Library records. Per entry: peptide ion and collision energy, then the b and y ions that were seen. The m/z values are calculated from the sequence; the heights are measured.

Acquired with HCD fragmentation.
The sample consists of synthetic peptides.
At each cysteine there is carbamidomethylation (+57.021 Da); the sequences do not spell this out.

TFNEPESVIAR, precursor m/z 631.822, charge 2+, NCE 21
175.12 2 y1
246.16 5 y2
249.12 27 b2
359.24 6 y3
363.17 10 b3
386.22 6 y7²⁺
450.74 1 y8²⁺
458.31 2 y4
492.21 42 b4
507.76 23 y9²⁺
545.34 3 y5
581.30 6 y10²⁺
589.26 1 b5
674.38 3 y6
718.30 1 b6
771.44 100 y7
805.34 1 b7
900.48 14 y8
904.40 2 b8
1014.52 43 y9
1017.49 1 b9
1088.53 1 b10

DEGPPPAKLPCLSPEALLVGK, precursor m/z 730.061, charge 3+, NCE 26
147.11 3 y1
204.13 12 y2
245.08 20 b2
302.10 14 b3
303.20 7 y3
399.15 15 b4
413.76 38 y8²⁺
416.29 5 y4
453.24 1 b9²⁺
457.27 15 y9²⁺
496.20 6 b5
501.77 3 b10²⁺
529.37 2 y5
581.78 8 b11²⁺
593.83 1 y11²⁺
600.41 6 y6
638.32 11 b12²⁺
642.36 37 y12²⁺
664.29 3 b7
681.84 15 b13²⁺
698.90 3 y13²⁺
729.45 5 y7
762.94 2 y14²⁺
792.39 5 b8
798.46 2 y15²⁺
826.50 85 y8
830.41 2 b16²⁺
846.99 27 y16²⁺
895.52 100 y17²⁺
905.47 24 b9
913.54 37 y9
943.49 1 b18²⁺
944.04 14 y18²⁺
972.55 26 y19²⁺
1002.53 1 b10
1021.53 1 b20²⁺
1026.62 12 y10
1162.56 6 b11
1186.65 4 y11
1275.64 5 b12
1283.70 11 y12
1362.67 6 b13
1396.79 2 y13

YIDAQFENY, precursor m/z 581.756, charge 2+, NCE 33
182.08 100 y1
277.15 33 b2
296.12 43 y2
392.18 53 b3
463.22 14 b4
591.28 26 b5
738.35 16 b6

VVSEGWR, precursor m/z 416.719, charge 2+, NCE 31
175.12 7 y1
199.14 11 b2
286.18 1 b3
361.20 1 y2
418.22 14 y3
547.26 6 y4
634.29 100 y5
733.36 16 y6

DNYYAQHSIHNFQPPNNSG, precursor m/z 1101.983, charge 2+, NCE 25
230.08 1 b2
393.14 2 b3
488.21 4 y5
556.20 1 b4
585.26 100 y6
627.24 1 b5
713.32 3 y7
809.86 4 b13²⁺
824.38 1 y15²⁺
858.38 3 b14²⁺
892.36 2 b7
905.92 1 y16²⁺
963.93 3 b16²⁺
974.43 2 y9
979.39 2 b8
1020.95 7 b17²⁺
1044.47 8 y18²⁺
1064.47 7 b18²⁺
1092.47 12 b9
1111.49 3 y10
1229.53 3 b10
1311.61 1 y12
1343.58 2 b11
1490.64 3 b12
1618.70 5 b13